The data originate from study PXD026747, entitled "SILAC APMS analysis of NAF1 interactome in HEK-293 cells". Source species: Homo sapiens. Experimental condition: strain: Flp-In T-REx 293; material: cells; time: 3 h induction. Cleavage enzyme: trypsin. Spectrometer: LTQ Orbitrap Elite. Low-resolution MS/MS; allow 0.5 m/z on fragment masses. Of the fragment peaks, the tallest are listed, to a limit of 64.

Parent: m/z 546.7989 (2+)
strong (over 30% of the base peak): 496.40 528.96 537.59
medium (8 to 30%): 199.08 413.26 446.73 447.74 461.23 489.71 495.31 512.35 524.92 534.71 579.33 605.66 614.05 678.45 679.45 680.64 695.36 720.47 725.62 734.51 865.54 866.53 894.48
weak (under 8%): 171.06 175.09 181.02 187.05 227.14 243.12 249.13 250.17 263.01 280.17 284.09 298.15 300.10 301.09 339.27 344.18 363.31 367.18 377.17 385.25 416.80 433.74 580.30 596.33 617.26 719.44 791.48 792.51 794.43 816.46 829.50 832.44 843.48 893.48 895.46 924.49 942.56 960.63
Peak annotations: 250.17 (y2 +VK[Label:2H(4)]), 363.31 (y3 +L), 605.66 (y5 +EI), 734.51 (y6 +E), 894.48 (y7 +C[Carbamidomethyl]), 447.74 (y7(2+)), 496.40 (y8(2+) +P), 199.08 (b2 +TP), 617.26 (b5 +C[Carbamidomethyl]EE), 843.48 (b7 +IL), 942.56 (b8 +V), 181.02 (b2-H2O), 924.49 (b8-H2O), 171.06 (a2), 537.59 (parent-H2O(2+)), 895.46 (y7 13C)
First choice: TPC[Carbamidomethyl]EEILVK[Label:2H(4)]
Conf.: 99%
Modifications: carbamidomethylation on C3 and a SILAC label on K9
Formula: C47H77[2H]4N11O16S
Error: -0.2 ppm
Matched intensity: 36%
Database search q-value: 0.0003
Protein: Filamin-A (FLNA, P21333)
Location: 2599-2607
Measured neutral mass: 1091.583 Da
Residues whose order the peaks leave open: none